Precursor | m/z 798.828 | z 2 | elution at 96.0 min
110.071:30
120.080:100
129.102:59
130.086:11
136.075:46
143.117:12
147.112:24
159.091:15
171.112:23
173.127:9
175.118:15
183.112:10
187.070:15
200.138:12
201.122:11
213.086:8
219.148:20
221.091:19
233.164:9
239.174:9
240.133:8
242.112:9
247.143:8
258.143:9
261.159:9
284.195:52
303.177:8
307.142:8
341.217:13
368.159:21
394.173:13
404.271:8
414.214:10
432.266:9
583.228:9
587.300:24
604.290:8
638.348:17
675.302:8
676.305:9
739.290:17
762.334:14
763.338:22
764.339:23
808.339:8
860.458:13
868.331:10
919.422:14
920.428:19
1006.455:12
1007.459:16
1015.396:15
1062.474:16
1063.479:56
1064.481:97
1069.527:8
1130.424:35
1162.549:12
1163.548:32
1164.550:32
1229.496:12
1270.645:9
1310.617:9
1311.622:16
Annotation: 147.112 -> y1 +K | 307.142 -> y2 +C(+57.02) | 394.173 -> y3 +S | 739.290 -> y6 +SEE | 868.331 -> y7 +E | 1015.396 -> y8 +F | 1130.424 -> y9 +D | 1229.496 -> y10 +V | 221.091 -> b2 +YG | 368.159 -> b3 +F | 129.102 -> y1-H2O | 130.086 -> y1-NH3 | 120.080 -> immonium F | 136.075 -> immonium Y
Suggested sequence: YGFVDFESEESC(+57.02)K 0.99
PTMs: carbamidomethylation on C12 | Molecular formula: C70H97N15O26S | Theoretical neutral mass: 1595.6450 Da | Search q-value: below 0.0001 | Protein: Nucleolin-like (LOC115573135, A0A671XDQ5) | Position in protein: 521-533 | Species: Sparus aurata | Precursor neutral mass: 1595.641 Da

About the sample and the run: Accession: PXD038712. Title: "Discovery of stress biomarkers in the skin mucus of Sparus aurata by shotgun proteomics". Sample origin: Sparus aurata. Sample conditions: material: skin mucus; treatment: hypoxia. Enzymatic digestion was performed using trypsin. Which instrument? Q Exactive.